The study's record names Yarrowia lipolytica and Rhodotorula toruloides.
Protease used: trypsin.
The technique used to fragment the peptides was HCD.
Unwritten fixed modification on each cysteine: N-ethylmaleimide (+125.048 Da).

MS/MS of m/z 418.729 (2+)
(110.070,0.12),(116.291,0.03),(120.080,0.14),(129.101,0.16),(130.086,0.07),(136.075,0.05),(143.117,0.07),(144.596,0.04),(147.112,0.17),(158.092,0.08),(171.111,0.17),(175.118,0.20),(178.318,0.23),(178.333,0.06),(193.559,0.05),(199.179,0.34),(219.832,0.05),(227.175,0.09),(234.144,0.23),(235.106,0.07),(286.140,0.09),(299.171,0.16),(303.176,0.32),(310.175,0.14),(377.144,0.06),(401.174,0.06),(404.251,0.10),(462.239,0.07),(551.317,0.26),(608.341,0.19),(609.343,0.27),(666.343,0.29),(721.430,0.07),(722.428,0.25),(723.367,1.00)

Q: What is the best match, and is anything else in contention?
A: LGDFGLSK
Confidence: 99%

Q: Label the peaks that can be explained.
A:
120.080: immonium F
129.101: y1-H2O
130.086: y1-NH3
143.117: a2
147.112: y1
171.111: b2
234.144: y2
286.140: b3
377.144: internal-GDFG
404.251: y4
551.317: y5
666.343: y6
723.367: y7

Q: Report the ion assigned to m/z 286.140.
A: The ion observed at m/z 286.140 is b3. It represents the first 3 residues (LGD), charge 1+.

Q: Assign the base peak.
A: The ion y7 gives the peak at m/z 723.367; it corresponds to the last 7 residues (GDFGLSK), charge 1+.

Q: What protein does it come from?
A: non-specific serine/threonine protein kinase (Rt10032_c04g1979, A0A511KC91, Rhodotorula toruloides), residues 198 to 205; it is shared, with other genes numbering 3.

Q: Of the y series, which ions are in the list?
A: y1, y2, y4, y5, y6 and y7.